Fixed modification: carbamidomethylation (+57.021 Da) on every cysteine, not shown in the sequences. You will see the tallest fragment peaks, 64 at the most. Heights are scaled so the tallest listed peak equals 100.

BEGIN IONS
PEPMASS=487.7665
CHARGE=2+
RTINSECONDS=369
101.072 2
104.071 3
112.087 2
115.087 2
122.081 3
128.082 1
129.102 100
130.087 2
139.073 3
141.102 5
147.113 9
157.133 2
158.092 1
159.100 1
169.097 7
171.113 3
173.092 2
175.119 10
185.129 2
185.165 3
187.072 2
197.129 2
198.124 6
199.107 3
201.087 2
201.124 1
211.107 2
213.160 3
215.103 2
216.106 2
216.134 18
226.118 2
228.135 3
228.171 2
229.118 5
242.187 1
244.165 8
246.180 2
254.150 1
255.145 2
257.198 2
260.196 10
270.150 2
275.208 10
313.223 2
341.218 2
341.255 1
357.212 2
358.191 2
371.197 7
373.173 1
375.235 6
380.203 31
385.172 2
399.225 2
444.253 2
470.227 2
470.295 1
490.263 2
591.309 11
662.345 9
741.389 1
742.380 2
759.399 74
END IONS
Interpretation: SKPATDVTR
ID confidence: 99%
Mods: none; Molecular formula: C40H71N13O15; Theoretical neutral mass: 973.5193 Da; Error: -0.8 ppm; Bonds covered: 7 of 8; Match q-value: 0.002; Protein: phenylalanine--tRNA ligase (AXG93_4225s1420, A0A176WRT3); Residues: 252-260
Peak annotations: y1 = 175.119; y3 = 375.235; y4 = 490.263; y5 = 591.309; y6 = 662.345; y7 = 759.399; y7^2 = 380.203; y8^2 = 444.253; b2 = 216.134; y1-NH3 = 158.092; y7-H2O = 741.389; y7-NH3 = 742.380; y7-H2O^2 = 371.197; b2-H2O = 198.124; b2-NH3 = 199.107; PA-CO internal = 141.102; PA internal = 169.097; AT internal = 173.092; VT internal = 201.124; DV internal = 215.103; PATD internal = 385.172; immonium R-NH3 = 112.087

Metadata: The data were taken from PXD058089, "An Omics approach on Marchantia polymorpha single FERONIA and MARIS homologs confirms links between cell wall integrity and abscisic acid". Origin (species): Marchantia polymorpha. The study compares Marchantia polymorpha knock-down mutants of the FERONIA homolog (Mpfer-1) and the MARIS homolog (Mpmri-1) with wild-type Tak-1 and Tak-2 by transcriptomics and proteomics. It asks how these cell wall integrity components regulate defense and abscisic acid responses. Sample conditions: run type: fraction series; material: thallus with rhizoids; pooled conditions: Tak-1, Tak-2, Mpfer-1, Mpmri-1; extract: strong cation exchange fractionation; fraction: SCX fraction 6. Digestion of the proteins employed trypsin. Acquisition: HCD on Q Exactive Plus.